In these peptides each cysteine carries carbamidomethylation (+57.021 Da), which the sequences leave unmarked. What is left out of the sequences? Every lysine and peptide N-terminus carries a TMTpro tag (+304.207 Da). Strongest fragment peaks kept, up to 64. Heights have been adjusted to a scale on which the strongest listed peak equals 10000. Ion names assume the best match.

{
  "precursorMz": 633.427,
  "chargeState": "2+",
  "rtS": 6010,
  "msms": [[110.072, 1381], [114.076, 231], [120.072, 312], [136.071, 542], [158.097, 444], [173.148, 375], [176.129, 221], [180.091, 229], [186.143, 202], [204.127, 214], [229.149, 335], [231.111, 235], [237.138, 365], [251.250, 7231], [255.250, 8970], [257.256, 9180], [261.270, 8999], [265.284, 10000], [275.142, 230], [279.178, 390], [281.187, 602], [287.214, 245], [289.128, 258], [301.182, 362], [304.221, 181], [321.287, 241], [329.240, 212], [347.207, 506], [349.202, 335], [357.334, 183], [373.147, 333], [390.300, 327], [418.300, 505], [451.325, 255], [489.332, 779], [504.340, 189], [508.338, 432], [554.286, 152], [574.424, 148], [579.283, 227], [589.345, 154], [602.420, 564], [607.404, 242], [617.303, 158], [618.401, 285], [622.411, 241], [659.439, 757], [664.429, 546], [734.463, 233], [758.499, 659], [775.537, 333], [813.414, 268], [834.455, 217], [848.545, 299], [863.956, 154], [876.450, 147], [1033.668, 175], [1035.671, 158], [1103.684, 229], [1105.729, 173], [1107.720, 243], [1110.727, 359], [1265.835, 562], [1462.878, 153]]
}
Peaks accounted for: a1 390.300, b1 418.300, y1 451.325, b2 489.332, y2 508.338, a3 574.424, b3 602.420, y3 607.404, b4 659.439, y4 664.429, b5 758.499, y6 848.545, precursor 1265.835
ID: LALGVGK, probability 90%
Share of listed intensity explained: 10%
Cleavages seen: 6 of 6
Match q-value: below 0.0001
Neutral mass: 1264.839 Da
Order not fixed by the main ion series: none

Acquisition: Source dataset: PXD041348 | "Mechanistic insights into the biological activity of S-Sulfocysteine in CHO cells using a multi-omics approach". Species sampled: Cricetulus griseus. Recorded for this sample: run type: fraction series; strain: CHO-K1 GS; material: cells; extract: tryptic peptides, high pH reversed-phase fraction; fraction: fraction 4. The protease here was trypsin. The spectra were recorded on timsTOF Pro.